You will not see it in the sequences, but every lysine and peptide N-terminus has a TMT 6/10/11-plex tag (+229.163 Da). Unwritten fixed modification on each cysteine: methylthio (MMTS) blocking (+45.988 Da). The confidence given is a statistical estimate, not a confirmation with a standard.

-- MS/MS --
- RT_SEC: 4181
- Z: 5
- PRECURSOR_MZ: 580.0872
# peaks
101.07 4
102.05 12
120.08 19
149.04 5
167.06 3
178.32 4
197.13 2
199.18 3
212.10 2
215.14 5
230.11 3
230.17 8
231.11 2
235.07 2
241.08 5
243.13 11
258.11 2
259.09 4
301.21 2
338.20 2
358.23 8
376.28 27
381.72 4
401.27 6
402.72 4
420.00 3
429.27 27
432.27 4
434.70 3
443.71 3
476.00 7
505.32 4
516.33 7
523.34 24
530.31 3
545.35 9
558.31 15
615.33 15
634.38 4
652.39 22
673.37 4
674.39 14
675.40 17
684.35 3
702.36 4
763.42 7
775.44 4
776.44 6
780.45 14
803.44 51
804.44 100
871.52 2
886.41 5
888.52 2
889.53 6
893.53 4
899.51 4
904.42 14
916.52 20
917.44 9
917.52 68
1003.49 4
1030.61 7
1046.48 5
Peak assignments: 376.28 [y1 +K], 523.34 [y2 +F], 652.39 [y3 +E], 780.45 [y4 +Q], 893.53 [y5 +I], 301.21 [b1 +A], 358.23 [b2 +G], 429.27 [b3 +A], 558.31 [b4 +E], 615.33 [b5 +G], 702.36 [b6 +S], 904.42 [b8 +SN[Deamidated]], 1003.49 [b9 +V], 634.38 [y3-H2O], 763.42 [y4-NH3], 381.72 [y4-H2O(2+)], 684.35 [b6-H2O], 886.41 [b8-H2O], 401.27 [a3], 530.31 [a4], 258.11 [internal-GAE], 101.07 [imm(Q)], 102.05 [imm(E)], 120.08 [imm(F)], 230.17 [whole tag]
ID: AGAEGSSN[Deamidated]VFSM[Oxidation]FDQTQIQEFK - 98%
Chemical formula: C121[13C]8H196N28[15N]2O43S; Theoretical neutral mass: 2895.4002 Da; Bond coverage: 13 of 21; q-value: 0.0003; Protein's organism: Mus musculus; Observed mass: 2895.400 Da; Residues the ladder does not order: S7-N8, F10-Q17

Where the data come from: Biological source: Mus musculus. Recorded for this sample: strain: C57BL/6J; material: quadriceps muscle; extract: TiO2 phosphopeptide enrichment (acetyl-lysine flow-through); sex: male; mixed groups: young, aged, aged + Corylin, pooled reference. The proteins had been digested by trypsin. The instrument was Orbitrap Fusion Lumos.